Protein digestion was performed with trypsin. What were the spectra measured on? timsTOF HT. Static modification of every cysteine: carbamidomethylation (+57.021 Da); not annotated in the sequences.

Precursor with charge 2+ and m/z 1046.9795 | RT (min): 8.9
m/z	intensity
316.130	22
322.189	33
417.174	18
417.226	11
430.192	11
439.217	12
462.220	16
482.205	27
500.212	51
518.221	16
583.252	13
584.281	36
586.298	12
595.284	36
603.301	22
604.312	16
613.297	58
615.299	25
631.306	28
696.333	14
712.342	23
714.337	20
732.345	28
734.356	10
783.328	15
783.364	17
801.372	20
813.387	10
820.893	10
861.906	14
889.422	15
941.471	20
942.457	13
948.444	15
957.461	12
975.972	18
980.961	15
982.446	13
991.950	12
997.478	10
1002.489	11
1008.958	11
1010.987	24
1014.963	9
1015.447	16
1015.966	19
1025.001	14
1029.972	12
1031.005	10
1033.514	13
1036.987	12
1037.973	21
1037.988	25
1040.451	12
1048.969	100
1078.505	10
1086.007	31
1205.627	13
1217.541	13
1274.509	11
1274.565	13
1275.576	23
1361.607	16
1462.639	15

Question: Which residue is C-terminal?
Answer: That is arginine (R).

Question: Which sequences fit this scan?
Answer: EWTTITSGTTDSTGAFDFR [confident, 99%]

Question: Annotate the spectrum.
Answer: 613.297 [b5-18], 500.212 [b4-18], 584.281 [y4], 322.189 [y2], 631.306 [b5], 732.345 [b6], 712.342 [y6], 316.130 [b2], 1037.973 [parent-18(2+)], 801.372 [b7-18], 714.337 [b6-18], 417.174 [b3], 518.221 [b4], 1361.607 [y13], 1015.447 [y9], 889.422 [y17(2+)], 1462.639 [y14], 982.446 [y18(2+)], 1274.565 [y12], 1217.541 [y11], 813.387 [y7], 1078.505 [b10]

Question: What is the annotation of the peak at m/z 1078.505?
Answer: m/z 1078.505 represents b10, namely the first 10 residues (EWTTITSGTT), charge 1+.

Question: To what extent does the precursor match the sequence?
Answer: Since the calculated m/z is 1046.9765, the error works out to +2.8 ppm.

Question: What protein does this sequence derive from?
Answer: Beta-xylanase (Cthe_2590, A3DIL1), residues 508 to 526.

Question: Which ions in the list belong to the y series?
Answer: y2, y4, y6, y7, y9, y11, y12, y13, y14, y17 and y18.